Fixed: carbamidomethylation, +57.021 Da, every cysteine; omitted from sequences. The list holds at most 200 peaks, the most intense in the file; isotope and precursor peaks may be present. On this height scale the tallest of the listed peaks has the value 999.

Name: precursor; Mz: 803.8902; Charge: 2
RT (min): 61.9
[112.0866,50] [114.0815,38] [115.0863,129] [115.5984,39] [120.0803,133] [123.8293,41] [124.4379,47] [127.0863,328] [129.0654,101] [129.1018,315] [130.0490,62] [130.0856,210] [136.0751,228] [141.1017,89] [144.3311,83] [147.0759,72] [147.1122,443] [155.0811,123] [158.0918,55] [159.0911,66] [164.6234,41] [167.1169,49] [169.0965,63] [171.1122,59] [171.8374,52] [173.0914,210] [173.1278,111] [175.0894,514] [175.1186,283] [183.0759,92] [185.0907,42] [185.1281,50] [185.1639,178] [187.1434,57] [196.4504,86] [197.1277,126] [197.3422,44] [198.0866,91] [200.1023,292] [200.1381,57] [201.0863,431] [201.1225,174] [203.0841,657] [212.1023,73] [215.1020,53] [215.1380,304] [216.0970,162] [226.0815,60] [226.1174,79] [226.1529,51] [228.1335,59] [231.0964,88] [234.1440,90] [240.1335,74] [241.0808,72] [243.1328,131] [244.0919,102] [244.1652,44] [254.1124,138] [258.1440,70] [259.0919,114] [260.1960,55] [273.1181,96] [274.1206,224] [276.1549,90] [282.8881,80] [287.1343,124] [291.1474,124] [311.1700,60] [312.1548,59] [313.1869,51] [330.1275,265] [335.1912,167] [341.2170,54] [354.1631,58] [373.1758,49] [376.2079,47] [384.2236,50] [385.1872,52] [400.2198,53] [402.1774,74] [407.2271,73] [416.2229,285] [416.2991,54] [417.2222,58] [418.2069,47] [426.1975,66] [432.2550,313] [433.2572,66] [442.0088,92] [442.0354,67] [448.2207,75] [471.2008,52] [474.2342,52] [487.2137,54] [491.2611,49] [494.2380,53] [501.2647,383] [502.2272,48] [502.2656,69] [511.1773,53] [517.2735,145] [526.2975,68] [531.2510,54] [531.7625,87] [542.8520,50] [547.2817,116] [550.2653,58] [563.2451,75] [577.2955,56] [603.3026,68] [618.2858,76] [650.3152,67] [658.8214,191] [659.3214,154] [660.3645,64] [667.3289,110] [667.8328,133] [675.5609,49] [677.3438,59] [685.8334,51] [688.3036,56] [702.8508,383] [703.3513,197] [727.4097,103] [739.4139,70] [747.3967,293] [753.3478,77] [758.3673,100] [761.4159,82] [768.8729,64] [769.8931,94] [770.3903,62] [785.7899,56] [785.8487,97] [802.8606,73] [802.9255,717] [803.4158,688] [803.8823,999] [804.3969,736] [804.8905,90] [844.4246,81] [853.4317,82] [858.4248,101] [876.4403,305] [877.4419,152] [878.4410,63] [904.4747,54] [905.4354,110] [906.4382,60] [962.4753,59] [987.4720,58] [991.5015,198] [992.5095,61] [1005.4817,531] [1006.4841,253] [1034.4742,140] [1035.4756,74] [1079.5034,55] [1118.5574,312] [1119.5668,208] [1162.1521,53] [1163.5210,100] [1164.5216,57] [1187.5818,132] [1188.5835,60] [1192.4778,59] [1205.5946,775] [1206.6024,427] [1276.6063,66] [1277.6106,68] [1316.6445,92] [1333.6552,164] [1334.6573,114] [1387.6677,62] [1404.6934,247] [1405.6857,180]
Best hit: AMAQSLEESLDREK
Probability: 99%
Next best: none in contention
Precursor error: -0.6 ppm
Explained intensity: 48%
Backbone bonds with an ion: 12 of 13
Protein: Nucleoprotein TPR (TPR, A0A671WMD6)
Residues: 932-945
Protein's organism: Sparus aurata
Observed mass: 1605.766 Da
Order taken from the database: A1-M2
Peak annotations: 112.0866 -> Imm-R-NH3 | 129.1018 -> y1-H2O | 130.0856 -> y1-NH3 | 147.1122 -> y1 | 173.1278 -> int(SL-CO) | 175.0894 -> a2 | 198.0866 -> int(QS-H2O) | 200.1023 -> int(AQ) | 201.1225 -> int(SL) | 203.0841 -> b2 | 215.1380 -> int(LE-CO) | 216.0970 -> int(QS) | 231.0964 -> int(EE-CO) | 241.0808 -> int(EE-H2O) | 243.1328 -> int(LE) | 258.1440 -> y2-H2O | 259.0919 -> int(EE) | 274.1206 -> b3 | 276.1549 -> y2 | 287.1343 -> int(AQS) | 400.2198 -> int(AQSL) | 402.1774 -> b4 | 432.2550 -> y3 | 433.2572 -> y3 M+1 | 471.2008 -> b5-H2O | 494.2380 -> y8-H2O++ | 547.2817 -> y4 | 603.3026 -> y10++ | 658.8214 -> y11-NH3++ | 659.3214 -> y11-NH3++ M+1 | 660.3645 -> y5 | 667.3289 -> y11++ | 667.8328 -> y11++ M+1 | 702.8508 -> y12++ | 703.3513 -> y12++ M+1 | 747.3967 -> y6 | 803.8823 -> prec++ | 858.4248 -> y7-H2O | 876.4403 -> y7 | 877.4419 -> y7 M+1 | 878.4410 -> y7 M+2 | 987.4720 -> y8-H2O | 1005.4817 -> y8 | 1006.4841 -> y8 M+1 | 1118.5574 -> y9 | 1119.5668 -> y9 M+1 | 1187.5818 -> y10-H2O | 1188.5835 -> y10-H2O M+1 | 1205.5946 -> y10 | 1206.6024 -> y10 M+1 | 1333.6552 -> y11 | 1334.6573 -> y11 M+1 | 1387.6677 -> y12-NH3 | 1404.6934 -> y12 | 1405.6857 -> y12 M+1

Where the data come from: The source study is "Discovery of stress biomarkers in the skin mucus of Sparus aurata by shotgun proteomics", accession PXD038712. The specimen is from Sparus aurata. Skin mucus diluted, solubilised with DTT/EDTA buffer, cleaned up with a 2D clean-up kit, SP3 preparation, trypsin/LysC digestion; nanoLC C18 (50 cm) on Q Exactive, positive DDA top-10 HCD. Sample conditions: material: skin mucus; treatment: hypoxia. Proteins were proteolysed with trypsin. Spectra were acquired on Q Exactive.